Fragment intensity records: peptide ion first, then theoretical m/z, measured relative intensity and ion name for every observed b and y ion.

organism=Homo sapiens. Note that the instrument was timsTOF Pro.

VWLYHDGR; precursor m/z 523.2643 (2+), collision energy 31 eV
286.155	38	b2
347.167	48	y3
484.226	51	y4
647.290	71	y5
760.374	100	y6
946.453	17	y7

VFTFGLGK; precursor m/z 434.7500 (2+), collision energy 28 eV
204.134	96	y2
247.144	89	b2
317.218	100	y3
374.240	75	y4
521.308	50	y5
622.356	36	y6
722.387	61	b7
769.424	58	y7

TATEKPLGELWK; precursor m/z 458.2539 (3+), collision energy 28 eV
485.790	100	y8++
575.319	57	y4
600.835	44	y10++
632.340	72	y5
798.436	30	b8
842.477	72	y7
927.478	55	b9
970.572	47	y8

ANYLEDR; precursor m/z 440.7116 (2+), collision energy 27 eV
419.188	39	y3
462.235	41	b4
532.273	41	y4
695.336	100	y5
809.379	26	y6

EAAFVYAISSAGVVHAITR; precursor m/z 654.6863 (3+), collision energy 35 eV
389.251	69	y3
419.193	69	b4
460.288	67	y4
505.791	55	y10++
549.307	100	y11++
605.849	65	y12++
696.415	55	y6
772.433	40	y15++
852.505	49	y8
923.542	60	y9
1097.606	34	y11
1210.690	43	y12
1281.727	49	y13

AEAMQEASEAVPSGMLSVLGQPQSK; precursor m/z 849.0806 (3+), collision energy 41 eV
201.087	44	b2
459.256	64	y4
587.315	35	y5
594.326	52	y11++
644.336	65	y6
660.266	55	b6
714.879	93	y14++
731.303	46	b7
757.420	100	y7
818.335	49	b8
856.489	60	y8
864.453	33	y17++
943.488	72	y19++
943.521	99	y9
947.378	55	b9
1018.415	15	b10
1056.605	56	y10
1117.483	74	b11
1187.645	57	y11
1237.599	14	y24++
1244.667	60	y12
1331.699	40	y13
1358.589	46	b14
1428.752	49	y14

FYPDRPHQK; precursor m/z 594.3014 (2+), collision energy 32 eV
275.171	24	y2
509.283	14	y4
523.219	6	b4
665.384	15	y5
679.320	35	b5
776.373	10	b6
780.411	15	y6
877.464	100	y7
913.432	7	b7
1040.527	7	y8
1041.490	7	b8

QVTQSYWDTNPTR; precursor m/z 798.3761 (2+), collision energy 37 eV
373.219	100	y3
588.310	78	y5
703.337	72	y6
707.336	92	b6
889.416	92	y7
893.415	8	b7
1008.442	45	b8
1052.480	23	y8
1139.512	73	y9
1267.570	40	y10
1368.618	7	y11

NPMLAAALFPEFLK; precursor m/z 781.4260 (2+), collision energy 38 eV
343.143	16	b3
456.228	81	b4
527.265	100	b5
536.308	32	y4
598.302	35	b6
633.361	64	y5
669.339	33	b7
780.429	44	y6
782.423	62	b8
893.513	51	y7
964.550	44	y8
1035.587	91	y9
1106.625	60	y10
1219.708	39	y11

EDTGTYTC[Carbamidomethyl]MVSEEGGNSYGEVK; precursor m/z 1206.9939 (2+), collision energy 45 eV
403.146	57	b4
432.245	75	y4
504.194	77	b5
667.257	100	b6
682.341	100	y6
768.305	60	b7
796.384	17	y7
853.405	53	y8
910.427	57	y9
928.335	52	b8
1039.469	60	y10
1059.376	63	b9
1158.444	78	b10
1168.512	57	y11
1255.544	16	y12
1354.612	32	y13
1374.519	29	b12
1485.653	31	y14
1503.561	64	b13
1645.683	33	y15

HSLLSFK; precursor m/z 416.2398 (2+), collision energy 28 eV
225.098	64	b2
294.181	45	y2
338.182	62	b3
381.213	68	y3
451.266	53	b4
494.297	100	y4
538.298	64	b5
607.381	16	y5
685.367	63	b6
694.413	77	y6

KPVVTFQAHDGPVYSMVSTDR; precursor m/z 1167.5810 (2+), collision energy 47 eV
424.292	65	b4
577.294	81	y5
672.408	41	b6
708.334	96	y6
795.367	67	y7
958.430	69	y8
1008.562	64	b9
1154.551	92	y10
1211.573	52	y11
1326.599	100	y12

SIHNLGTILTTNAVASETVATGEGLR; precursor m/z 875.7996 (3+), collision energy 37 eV
338.182	55	b3
452.225	71	b4
474.267	23	y4
475.277	6	b9++
525.801	63	b10++
531.289	36	y5
565.309	50	b5
622.331	39	b6
632.336	45	y6
633.346	76	b12++
668.865	54	b13++
703.373	73	y7
718.399	100	b14++
723.378	11	b7
753.917	63	b15++
802.442	48	y8
836.462	40	b8
838.926	47	y17++
861.955	33	b17++
903.489	72	y9
912.479	35	b18++
949.547	40	b9
997.531	20	b20++
1032.532	34	y10
1048.055	69	b21++
1050.594	27	b10
1087.587	39	y22++
1119.564	39	y11
1151.642	27	b11
1190.601	29	y12
1265.685	15	b12
1289.670	36	y13
1360.707	23	y14
1474.750	12	y15